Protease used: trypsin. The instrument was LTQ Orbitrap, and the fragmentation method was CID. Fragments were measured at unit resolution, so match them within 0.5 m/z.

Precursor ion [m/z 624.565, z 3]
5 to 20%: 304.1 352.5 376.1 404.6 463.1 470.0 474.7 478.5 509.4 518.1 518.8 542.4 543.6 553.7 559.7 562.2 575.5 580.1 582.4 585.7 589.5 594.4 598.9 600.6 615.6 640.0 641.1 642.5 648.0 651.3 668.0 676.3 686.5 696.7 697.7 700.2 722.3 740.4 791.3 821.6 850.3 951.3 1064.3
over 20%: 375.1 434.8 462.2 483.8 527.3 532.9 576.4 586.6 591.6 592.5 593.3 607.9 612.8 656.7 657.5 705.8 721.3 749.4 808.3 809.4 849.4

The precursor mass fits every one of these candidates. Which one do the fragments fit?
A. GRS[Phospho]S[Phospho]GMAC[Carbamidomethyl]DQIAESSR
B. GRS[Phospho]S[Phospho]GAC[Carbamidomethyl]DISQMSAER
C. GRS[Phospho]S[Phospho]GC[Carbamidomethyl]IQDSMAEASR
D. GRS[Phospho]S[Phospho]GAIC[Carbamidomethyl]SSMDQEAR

Best fit: B

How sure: very high, 99%
Fragment matches:
- 304.1: y2
- 375.1: y3
- 462.2: y4
- 593.3: y5
- 721.3: y6
- 808.3: y7
- 518.8: y9^2+
- 598.9: y10^2+
- 1064.3: b9
- 532.9: b9^2+
- 576.4: b10^2+
- 705.8: b12^2+
- 749.4: b13^2+
- 849.4: b15^2+
- 791.3: y7-NH3
- 483.8: b9-H3PO4^2+
- 527.3: b10-H3PO4^2+
- 656.7: b12-H3PO4^2+
- 376.1: y3 isotope
- 463.1: y4 isotope
- 594.4: y5 isotope
- 722.3: y6 isotope
- 809.4: y7 isotope